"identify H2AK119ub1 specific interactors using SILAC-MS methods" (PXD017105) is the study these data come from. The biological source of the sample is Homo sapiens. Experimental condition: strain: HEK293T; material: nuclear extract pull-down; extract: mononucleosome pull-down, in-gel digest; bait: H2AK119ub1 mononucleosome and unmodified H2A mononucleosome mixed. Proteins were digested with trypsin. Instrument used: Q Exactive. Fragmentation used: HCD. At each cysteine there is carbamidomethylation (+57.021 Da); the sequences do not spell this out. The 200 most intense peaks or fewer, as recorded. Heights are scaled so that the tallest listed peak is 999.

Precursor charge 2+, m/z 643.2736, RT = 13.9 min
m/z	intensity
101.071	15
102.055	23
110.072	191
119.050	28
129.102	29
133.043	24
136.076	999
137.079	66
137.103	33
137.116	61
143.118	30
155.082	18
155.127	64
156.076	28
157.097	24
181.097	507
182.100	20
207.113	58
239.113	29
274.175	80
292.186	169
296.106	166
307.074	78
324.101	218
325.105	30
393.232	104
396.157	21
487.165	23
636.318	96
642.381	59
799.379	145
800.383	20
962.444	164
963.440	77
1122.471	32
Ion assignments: 155.127 (y1 +K[Label:13C(6)15N(2)]), 292.186 (y2 +H), 393.232 (y3 +T), 636.318 (y5 +NE), 799.379 (y6 +Y), 962.444 (y7 +Y), 1122.471 (y8 +C), 324.101 (b2 +YC), 487.165 (b3 +Y), 137.116 (y1-H2O), 274.175 (y2-H2O), 296.106 (a2), 239.113 (internal TH), 102.055 (imm. E), 110.072 (imm. H), 133.043 (imm. C(cam)), 136.076 (imm. Y), 137.079 (imm. Y 13C), 325.105 (b2 13C), 800.383 (y6 13C), 963.440 (y7 13C)
Shortlist:
1) YCYYNETHK[Label:13C(6)15N(2)], 99%
Chemical formula: C51[13C]6H76N12[15N]2O18S
Calculated monoisotopic mass: 1284.5325 Da
Precursor error: +0.1 ppm
Bond coverage: 7 of 8
Protein's organism: Homo sapiens
Precursor neutral mass: 1284.533 Da
Order not fixed by the main ion series: N5-E6